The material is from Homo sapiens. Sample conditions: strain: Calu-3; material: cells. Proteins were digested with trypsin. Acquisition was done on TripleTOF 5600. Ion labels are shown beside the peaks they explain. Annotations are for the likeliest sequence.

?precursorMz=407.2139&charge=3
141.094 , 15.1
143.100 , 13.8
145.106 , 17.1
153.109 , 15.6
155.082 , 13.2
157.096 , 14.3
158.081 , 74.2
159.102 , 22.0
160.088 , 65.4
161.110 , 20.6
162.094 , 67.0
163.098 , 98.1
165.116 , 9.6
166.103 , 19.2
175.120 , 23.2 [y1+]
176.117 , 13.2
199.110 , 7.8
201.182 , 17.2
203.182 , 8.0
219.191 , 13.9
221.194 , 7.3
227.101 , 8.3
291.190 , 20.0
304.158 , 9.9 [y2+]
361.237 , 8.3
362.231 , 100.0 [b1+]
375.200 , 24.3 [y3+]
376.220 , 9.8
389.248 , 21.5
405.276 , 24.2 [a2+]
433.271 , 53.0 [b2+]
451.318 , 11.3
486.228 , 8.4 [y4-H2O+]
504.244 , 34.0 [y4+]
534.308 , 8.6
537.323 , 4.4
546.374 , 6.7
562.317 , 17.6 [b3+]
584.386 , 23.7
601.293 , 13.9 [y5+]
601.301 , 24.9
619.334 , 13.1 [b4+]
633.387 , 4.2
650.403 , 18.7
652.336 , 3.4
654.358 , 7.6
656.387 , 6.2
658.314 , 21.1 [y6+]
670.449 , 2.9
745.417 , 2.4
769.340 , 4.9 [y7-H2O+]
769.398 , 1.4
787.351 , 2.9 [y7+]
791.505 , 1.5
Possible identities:
  [iTRAQ8plex]-GAEGPEAER (confident, 99%)
Mods: an iTRAQ 8-plex tag on the N-terminus
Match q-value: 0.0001